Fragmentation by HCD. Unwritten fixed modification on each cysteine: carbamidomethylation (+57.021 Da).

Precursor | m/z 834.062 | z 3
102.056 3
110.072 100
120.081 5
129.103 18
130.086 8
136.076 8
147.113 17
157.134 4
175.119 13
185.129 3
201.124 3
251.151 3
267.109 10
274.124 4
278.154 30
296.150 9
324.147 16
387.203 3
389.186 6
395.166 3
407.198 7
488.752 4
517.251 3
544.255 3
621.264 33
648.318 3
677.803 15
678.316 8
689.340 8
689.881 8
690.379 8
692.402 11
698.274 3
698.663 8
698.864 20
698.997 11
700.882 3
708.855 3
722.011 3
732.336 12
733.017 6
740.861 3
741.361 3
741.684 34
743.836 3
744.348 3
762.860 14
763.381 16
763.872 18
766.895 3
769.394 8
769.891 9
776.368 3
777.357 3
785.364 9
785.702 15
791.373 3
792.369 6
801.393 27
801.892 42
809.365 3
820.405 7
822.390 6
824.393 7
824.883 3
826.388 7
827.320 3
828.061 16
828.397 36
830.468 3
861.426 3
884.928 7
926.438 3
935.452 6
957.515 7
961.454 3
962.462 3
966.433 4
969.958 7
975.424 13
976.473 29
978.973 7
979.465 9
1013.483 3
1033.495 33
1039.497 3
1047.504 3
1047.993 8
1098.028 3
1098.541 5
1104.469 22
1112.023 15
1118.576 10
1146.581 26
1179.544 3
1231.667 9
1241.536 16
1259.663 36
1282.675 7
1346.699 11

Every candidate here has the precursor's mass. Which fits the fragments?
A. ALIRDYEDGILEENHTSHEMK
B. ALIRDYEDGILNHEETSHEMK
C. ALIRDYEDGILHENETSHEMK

Candidate C: ALIRDYEDGILHENETSHEMK.

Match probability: 99%
Annotation:
147.113,y1
278.154,y2
407.198,y3
544.255,y4
732.336,y6
975.424,y8
1104.469,y9
1241.536,y10
621.264,y10++
677.803,y11++
762.860,y13++
966.433,y16++
185.129,b2
976.473,b8
1033.495,b9
517.251,b9++
1146.581,b10
1259.663,b11
698.864,b12++
763.381,b13++
820.405,b14++
884.928,b15++
935.452,b16++
978.973,b17++
1047.504,b18++
1112.023,b19++
129.103,y1-H2O
130.086,y1-NH3
389.186,y3-H2O
926.438,b16-H2O++
969.958,b17-H2O++
157.134,a2
1231.667,a11
828.061,parent-H2O+++
828.397,parent-NH3+++
251.151,int LH
267.109,int HE
102.056,immonium E
110.072,immonium H
136.076,immonium Y